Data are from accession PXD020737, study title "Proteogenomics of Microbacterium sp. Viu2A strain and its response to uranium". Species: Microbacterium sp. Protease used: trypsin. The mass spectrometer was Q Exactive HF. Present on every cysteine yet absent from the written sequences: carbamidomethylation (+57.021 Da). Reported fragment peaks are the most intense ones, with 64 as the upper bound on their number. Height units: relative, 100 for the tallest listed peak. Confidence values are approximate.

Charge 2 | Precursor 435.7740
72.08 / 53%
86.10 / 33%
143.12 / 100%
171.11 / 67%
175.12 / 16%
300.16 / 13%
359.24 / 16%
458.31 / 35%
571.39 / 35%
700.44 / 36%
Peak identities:
a2 143.12
b2 171.11
imm. V 72.08
y6 700.44
y4 458.31
y5 571.39
imm. L/I 86.10
y1 175.12
y3 359.24
b3 300.16
Sequences that fit:
1. AVEIVLAR 99%
Modifications: none | Chemical formula: C39H71N11O11 | Theoretical neutral mass: 869.5335 Da | Precursor error: -0.0 ppm | Bonds covered: 5 of 7 | Observed mass: 869.533 Da | Stretches of unproven order: A1-V2, L6-A7